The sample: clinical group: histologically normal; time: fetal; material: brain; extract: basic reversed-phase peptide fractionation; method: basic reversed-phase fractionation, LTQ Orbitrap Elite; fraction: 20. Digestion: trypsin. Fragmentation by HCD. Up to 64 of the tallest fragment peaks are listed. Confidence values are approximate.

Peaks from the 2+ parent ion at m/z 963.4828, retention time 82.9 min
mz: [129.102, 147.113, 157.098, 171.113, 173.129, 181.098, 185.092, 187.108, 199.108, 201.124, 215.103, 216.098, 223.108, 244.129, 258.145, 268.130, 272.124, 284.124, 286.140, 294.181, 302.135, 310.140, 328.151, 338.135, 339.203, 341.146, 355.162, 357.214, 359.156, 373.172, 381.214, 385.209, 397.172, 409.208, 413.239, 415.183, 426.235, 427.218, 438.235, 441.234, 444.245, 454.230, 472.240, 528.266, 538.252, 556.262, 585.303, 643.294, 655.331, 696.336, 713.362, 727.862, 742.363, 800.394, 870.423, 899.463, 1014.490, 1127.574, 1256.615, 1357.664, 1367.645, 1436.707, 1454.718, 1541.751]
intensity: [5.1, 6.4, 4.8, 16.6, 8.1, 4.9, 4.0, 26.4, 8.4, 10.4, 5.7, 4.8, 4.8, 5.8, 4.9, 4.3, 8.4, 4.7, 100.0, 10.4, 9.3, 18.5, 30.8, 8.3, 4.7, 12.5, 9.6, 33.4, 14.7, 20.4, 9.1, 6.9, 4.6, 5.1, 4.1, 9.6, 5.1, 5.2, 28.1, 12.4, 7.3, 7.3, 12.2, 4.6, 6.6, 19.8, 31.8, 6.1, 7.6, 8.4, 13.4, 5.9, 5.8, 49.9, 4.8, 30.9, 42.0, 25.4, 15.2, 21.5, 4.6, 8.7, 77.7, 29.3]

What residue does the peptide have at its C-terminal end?
K = lysine.

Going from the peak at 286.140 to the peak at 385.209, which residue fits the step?
Gap of 99.069 observed, consistent with residue mass 99.068 for valine (V).

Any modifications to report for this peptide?
Yes, namely deamidation on Q8.

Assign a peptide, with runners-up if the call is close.
1. LGDVSPTQ(deam)IDVSQFGSFK, probability 99%

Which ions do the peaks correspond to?
286.140 (b3), 1454.718 (y13), 800.394 (y7), 1014.490 (y9), 357.214 (a4), 585.303 (y5), 899.463 (y8), 328.151 (internal PTQ(deam)), 1541.751 (y14), 438.235 (y4), 187.108 (internal VS), 1127.574 (y10), 1357.664 (y12), 556.262 (internal PTQ(deam)ID), 310.140 (internal PTQ(deam)-H2O), 171.113 (b2), 1256.615 (y11), 359.156 (internal GDVS), 713.362 (y6), 441.234 (internal PTQ(deam)I), 472.240 (b5), 294.181 (y2), 415.183 (internal SPTQ(deam)), 302.135 (internal DVS), 381.214 (y3), 1436.707 (y13-H2O), 696.336 (y6-NH3), 199.108 (internal PT), 272.124 (internal GDV), 655.331 (internal PTQ(deam)IDV), 444.245 (a5), 454.230 (b5-H2O), 385.209 (b4), 147.113 (y1), 727.862 (y13 2+), 215.103 (internal DV), 129.102 (y1-H2O), 258.145 (a3), 181.098 (internal PT-H2O), 157.098 (internal SP-CO), 216.098 (internal SQ), 284.124 (internal DVS-H2O), 268.130 (b3-H2O), 185.092 (internal SP)

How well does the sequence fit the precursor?
The calculated m/z comes out at 963.4782, for an error of +4.8 ppm.

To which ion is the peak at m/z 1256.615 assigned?
The m/z 1256.615 peak is y11, meaning the last 11 residues (QIDVSQFGSFK), charge 1+.

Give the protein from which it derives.
Microtubule-associated protein 1B (MAP1B, P46821), residues 1497 to 1514.